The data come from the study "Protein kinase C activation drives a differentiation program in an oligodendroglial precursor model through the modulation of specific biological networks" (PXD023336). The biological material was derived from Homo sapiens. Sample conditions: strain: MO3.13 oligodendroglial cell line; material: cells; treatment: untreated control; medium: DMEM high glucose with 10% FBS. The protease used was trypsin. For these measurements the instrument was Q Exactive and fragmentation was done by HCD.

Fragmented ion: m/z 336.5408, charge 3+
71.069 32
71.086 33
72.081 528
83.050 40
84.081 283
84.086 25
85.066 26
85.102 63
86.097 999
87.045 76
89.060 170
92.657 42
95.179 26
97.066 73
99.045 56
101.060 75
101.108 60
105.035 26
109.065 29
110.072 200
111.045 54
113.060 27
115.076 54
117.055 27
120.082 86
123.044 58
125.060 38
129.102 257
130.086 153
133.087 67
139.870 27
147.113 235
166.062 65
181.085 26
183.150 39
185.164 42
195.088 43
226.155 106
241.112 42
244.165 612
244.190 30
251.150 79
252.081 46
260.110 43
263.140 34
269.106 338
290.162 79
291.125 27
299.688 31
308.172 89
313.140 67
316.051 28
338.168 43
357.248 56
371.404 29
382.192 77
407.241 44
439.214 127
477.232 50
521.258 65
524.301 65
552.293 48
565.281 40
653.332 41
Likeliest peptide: MHLGLVIPK
ID confidence: almost certain
Next best: -
Elemental formula: C47H82N12O10S
Theoretical neutral mass: 1006.5998 Da
Mass error: +0.8 ppm
Explained intensity: 67%
Source protein: Aspartyl/asparaginyl beta-hydroxylase (ASPH, Q12797)
Residues: 689-697
Organism: Homo sapiens
Ion assignments: immonium L/I = 86.097, y2 = 244.165, immonium V = 72.081, b2 = 269.106, immonium K-NH3 = 84.081, y1-H2O = 129.102, y1 = 147.113, immonium H = 110.072, y1-NH3 = 130.086, b4 = 439.214, y2-H2O = 226.155, int. HLG = 308.172, int. HL = 251.150, b3 = 382.192, a5 = 524.301, immonium K = 101.108, y3 = 357.248, b5 = 552.293, a2 = 241.112